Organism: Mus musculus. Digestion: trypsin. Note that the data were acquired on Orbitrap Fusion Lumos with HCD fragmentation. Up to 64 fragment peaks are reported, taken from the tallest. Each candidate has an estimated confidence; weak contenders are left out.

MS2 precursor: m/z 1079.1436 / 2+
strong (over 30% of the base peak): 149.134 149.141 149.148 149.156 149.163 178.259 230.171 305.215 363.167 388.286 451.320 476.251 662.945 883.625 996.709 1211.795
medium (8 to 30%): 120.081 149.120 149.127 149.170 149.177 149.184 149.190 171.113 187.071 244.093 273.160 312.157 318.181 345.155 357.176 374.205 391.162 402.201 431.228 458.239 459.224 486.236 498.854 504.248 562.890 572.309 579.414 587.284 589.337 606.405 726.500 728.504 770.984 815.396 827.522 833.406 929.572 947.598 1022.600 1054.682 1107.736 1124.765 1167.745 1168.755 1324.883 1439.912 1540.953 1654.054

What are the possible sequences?
IGEGFLTDLSQLK[TMTpro]K[TMTpro]
Confidence: 99%

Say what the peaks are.
120.081 → imm. F
171.113 → b2
244.093 → int. GEG
305.215 → whole tag
318.181 → int. GFL
357.176 → b4
391.162 → int. GEGF
451.320 → y1
476.251 → a5
486.236 → b5-H2O
504.248 → b5
770.984 → y8++
815.396 → b8-H2O
827.522 → y9++
833.406 → b8
883.625 → y2
929.572 → y11++
996.709 → y3
1022.600 → y13++
1107.736 → y4-NH3
1124.765 → y4
1211.795 → y5
1324.883 → y6
1439.912 → y7
1540.953 → y8
1654.054 → y9

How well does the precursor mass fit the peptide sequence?
That is an error of +1.1 ppm, since the calculated m/z is 1079.1424.

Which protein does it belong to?
Glycogen phosphorylase, brain form (Pygb, Q8CI94), residues 508 to 521.